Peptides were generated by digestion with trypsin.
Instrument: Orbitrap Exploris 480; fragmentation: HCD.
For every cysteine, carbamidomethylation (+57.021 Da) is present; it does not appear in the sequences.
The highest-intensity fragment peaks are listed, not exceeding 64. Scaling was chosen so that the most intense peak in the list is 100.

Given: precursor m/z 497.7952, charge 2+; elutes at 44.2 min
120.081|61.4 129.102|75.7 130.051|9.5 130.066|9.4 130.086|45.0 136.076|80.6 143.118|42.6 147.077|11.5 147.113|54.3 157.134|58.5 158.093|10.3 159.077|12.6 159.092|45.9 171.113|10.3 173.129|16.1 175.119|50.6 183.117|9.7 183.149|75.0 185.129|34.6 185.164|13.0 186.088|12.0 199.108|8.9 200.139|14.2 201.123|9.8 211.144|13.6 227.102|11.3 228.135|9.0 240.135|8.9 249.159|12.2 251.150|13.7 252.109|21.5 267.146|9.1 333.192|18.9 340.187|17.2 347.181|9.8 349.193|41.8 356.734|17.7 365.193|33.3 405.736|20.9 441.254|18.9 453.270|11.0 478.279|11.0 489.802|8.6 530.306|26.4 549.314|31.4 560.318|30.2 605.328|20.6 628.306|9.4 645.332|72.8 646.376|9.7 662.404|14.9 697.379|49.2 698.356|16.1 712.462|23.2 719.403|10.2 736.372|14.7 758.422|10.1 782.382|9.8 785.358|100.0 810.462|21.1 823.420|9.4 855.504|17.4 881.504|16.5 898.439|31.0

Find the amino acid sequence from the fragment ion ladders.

The precursor ion at m/z 497.7952 carries charge 2+, so its neutral mass is 993.576 Da.

y ladder from the C-terminus, baseline water + proton = 19.018:
y1 147.113: +128.095 = K
y2 333.192: +186.079 = W
y4 560.318: +227.126 = a gap that may be A + R, or L/I + N, or Q + V (this step gives no order)
y5 697.379: +137.061 = H
y6 810.462: +113.083 = L/I
y7 881.504: +71.042 = A
Difference between MH+ and the last y ion: 113.08 = L/I

Reading the b ions from the N-terminus, with a proton (1.007) as the start:
b2 185.129: +184.122 = a gap that may be A + L/I (this step gives no order)
b? 549.314: +364.185 = a stretch that the mass alone does not identify
b? 662.404: +113.090 = L/I
Subtracting water and the last b ion from MH+: 314.17 = a gap that may be K + W (this step gives no order)

Across the two ladders, b 549.314 to the complement of y 560.318: 114.04 = N

The spectrum matches LAIHNLWK, whose calculated mass is 993.576 Da. The steps do not tell L from I, so the letters chosen there are not shown by the ladders.

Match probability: 0.99
Labelled peaks: [(147.11, "y1"), (333.19, "y2"), (560.32, "y4"), (697.38, "y5"), (349.19, "y5^2"), (810.46, "y6"), (405.74, "y6^2"), (881.50, "y7"), (441.25, "y7^2"), (185.13, "b2"), (549.31, "b5"), (662.40, "b6"), (129.10, "y1-18"), (130.09, "y1-17"), (157.13, "a2"), (365.19, "internal IHN"), (478.28, "internal IHNL"), (159.09, "imm W")]